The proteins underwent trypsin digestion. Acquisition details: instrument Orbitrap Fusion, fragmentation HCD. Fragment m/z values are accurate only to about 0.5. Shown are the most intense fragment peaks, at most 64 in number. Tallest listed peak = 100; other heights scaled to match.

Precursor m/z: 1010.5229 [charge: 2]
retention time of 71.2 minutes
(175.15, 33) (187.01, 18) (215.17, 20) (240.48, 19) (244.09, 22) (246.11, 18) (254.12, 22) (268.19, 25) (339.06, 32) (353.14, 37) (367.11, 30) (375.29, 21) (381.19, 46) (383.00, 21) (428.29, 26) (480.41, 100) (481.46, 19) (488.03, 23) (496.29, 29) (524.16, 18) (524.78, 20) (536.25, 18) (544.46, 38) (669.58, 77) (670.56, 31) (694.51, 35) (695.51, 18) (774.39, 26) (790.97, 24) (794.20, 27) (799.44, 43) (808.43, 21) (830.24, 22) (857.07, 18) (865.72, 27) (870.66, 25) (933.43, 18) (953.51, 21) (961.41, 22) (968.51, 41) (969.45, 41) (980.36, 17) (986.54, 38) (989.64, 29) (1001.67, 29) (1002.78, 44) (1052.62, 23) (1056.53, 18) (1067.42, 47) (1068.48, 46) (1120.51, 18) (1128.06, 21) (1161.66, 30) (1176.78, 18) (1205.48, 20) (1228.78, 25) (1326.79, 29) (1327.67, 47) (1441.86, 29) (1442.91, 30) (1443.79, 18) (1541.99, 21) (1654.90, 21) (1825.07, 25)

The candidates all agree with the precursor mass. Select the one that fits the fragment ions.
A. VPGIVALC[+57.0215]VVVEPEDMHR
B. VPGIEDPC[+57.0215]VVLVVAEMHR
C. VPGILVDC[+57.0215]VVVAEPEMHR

Pick C, VPGILVDC[+57.0215]VVVAEPEMHR. Matching the b and y ions to the spectrum gives 4 for A, 5 for B and 13 for C.

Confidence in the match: very high
Peak assignments:
y1 175.15
y5 669.58
y8 968.51
y9 1067.42
y11 1326.79
y12 1441.86
y17(2+) 961.41
b3 254.12
b4 367.11
b5 480.41
b7 694.51
b9 953.51
b10 1052.62
precursor-H2O(2+) 1001.67
b5 M+1 481.46
y5 M+1 670.56
b7 M+1 695.51
y12 M+1 1442.91